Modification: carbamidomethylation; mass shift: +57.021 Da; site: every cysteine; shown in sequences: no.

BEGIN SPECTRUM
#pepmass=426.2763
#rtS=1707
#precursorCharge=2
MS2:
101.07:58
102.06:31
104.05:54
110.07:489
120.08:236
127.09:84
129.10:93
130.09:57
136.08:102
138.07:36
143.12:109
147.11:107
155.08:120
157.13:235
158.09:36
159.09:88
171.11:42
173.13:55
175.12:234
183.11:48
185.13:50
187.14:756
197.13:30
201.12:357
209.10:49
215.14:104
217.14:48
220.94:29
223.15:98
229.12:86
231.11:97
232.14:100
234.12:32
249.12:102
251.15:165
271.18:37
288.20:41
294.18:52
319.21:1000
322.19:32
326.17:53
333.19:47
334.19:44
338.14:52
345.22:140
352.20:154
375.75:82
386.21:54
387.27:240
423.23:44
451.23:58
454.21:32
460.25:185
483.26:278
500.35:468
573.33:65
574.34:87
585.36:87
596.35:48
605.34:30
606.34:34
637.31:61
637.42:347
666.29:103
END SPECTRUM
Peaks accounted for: 175.12 y1, 288.20 y2, 387.27 y3, 500.35 y4, 251.15 b2, 352.20 b3, 158.09 y1-NH3, 271.18 y2-NH3, 334.19 b3-H2O, 223.15 a2, 110.07 imm. H
Putative IDs:
  HLTLVIR, weak, 45%
  HLTIVIR, weak, 45%
I/L variants: identical fragment masses.
Observed mass: 850.538 Da

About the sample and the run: The biological material was derived from Arabidopsis thaliana. Sample conditions: material: anthers; time: flower stage 12-15; genotype: QQS overexpression (35S:QQS-Flag); extract: anti-FLAG immunoprecipitation. The digesting enzyme was trypsin. Precursors were fragmented using HCD; instrument: LTQ.